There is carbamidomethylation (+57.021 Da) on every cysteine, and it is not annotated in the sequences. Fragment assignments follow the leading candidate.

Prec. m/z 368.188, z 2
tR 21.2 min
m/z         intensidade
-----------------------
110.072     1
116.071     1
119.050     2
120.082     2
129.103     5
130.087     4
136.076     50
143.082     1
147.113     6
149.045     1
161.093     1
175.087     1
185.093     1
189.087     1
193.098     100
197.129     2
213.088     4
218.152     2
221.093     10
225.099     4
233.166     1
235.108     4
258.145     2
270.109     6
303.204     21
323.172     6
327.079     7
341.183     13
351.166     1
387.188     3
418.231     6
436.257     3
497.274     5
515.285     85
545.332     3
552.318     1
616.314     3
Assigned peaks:
y1 147.113
y3 303.204
y4 418.231
y5 515.285
y5(2+) 258.145
b2 221.093
y1-H2O 129.103
y1-NH3 130.087
y5-H2O 497.274
a2 193.098
int. PD-CO 185.093
int. PD 213.088
int. PDG 270.109
Y immonium 136.076
Rank 1: GYPDGVK
Conf.: probable
Modified residues: none; Chemical formula: C33H50N8O11; Calculated mass: 734.3599 Da; Bond coverage: 4 of 6; Species: Homo sapiens; Precursor neutral mass: 734.361 Da; Stretches of unproven order: G1-Y2, G5-V6

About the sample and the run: The biological source of the sample is Homo sapiens. Proteins were subjected to digestion with trypsin. The experiment used HCD for fragmentation.